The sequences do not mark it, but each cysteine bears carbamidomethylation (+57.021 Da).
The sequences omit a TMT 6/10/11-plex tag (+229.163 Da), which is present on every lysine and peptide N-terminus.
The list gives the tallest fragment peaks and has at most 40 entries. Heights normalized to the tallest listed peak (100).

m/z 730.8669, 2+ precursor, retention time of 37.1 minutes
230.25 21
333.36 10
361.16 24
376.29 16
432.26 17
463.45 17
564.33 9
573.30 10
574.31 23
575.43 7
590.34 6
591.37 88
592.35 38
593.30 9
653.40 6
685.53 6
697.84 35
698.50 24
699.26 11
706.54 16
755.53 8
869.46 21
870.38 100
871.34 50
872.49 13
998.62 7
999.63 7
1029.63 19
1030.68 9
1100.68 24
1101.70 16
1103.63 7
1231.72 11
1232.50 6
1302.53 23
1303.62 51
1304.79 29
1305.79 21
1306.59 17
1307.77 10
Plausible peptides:
- MACYDQSK (confidence 99%)
Modified residues: only the fixed ones
Molecular formula: C56[13C]8H103N13[15N]2O19S2
Monoisotopic mass: 1459.7205 Da
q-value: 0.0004
Residues the ladder does not order: none
Fragment annotation: [(376.29, "y(1)"), (463.45, "y(2)"), (591.37, "y(3)"), (706.54, "y(4)"), (869.46, "y(5)"), (1029.63, "y(6)"), (1100.68, "y(7)"), (361.16, "b(1)"), (432.26, "b(2)"), (755.53, "b(4)"), (870.38, "b(5)"), (998.62, "b(6)"), (573.30, "y(3)-H2O"), (333.36, "a(1)"), (564.33, "a(3)"), (574.31, "b(3)-H2O or y(3)-NH3"), (871.34, "b(5) 13C"), (1030.68, "y(6) 13C"), (1101.70, "y(7) 13C")]

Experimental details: Species of origin: Pelagomonas calceolata. Experimental condition: strain: CCMP1756; material: cells; medium: Aquil synthetic seawater; mixed conditions: iron replete, deplete and resupply at high and low light, day and night, plus pooled reference; fraction: 9. The proteins were cleaved with trypsin. Peptides were fragmented with CID and the spectra were recorded on LTQ Orbitrap Velos. Fragment tolerance: 0.5 m/z.